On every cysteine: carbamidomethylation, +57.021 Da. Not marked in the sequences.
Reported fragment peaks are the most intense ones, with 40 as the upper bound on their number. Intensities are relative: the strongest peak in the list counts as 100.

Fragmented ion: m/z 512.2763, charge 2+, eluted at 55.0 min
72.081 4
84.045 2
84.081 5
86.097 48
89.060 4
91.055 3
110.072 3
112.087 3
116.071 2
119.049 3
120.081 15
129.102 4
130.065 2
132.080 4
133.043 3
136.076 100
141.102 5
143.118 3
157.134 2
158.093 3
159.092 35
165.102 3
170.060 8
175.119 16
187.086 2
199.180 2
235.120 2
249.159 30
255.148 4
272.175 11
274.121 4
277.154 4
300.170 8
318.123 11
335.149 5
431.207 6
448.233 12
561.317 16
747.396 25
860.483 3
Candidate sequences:
1) YLWILCR (confidence 99%)
Modified residues: only the fixed ones
Elemental formula: C49H74N12O10S
Monoisotopic mass: 1022.5372 Da
Error: +0.9 ppm
Intensity explained: 81%
Neutral mass: 1022.538 Da
Order taken from the database: none
Annotation: 86.097 is Imm-L/I | 112.087 is Imm-R-NH3 | 133.043 is Imm-C(cam) | 136.076 is Imm-Y | 158.093 is y1-NH3 | 159.092 is Imm-W | 175.119 is y1 | 249.159 is a2 | 272.175 is internal LW-CO | 274.121 is internal LC | 277.154 is b2 | 300.170 is internal LW | 318.123 is y2-NH3 | 335.149 is y2 | 431.207 is y3-NH3 | 448.233 is y3 | 561.317 is y4 | 747.396 is y5 | 860.483 is y6

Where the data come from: Digestion was done with trypsin. Acquired with HCD fragmentation.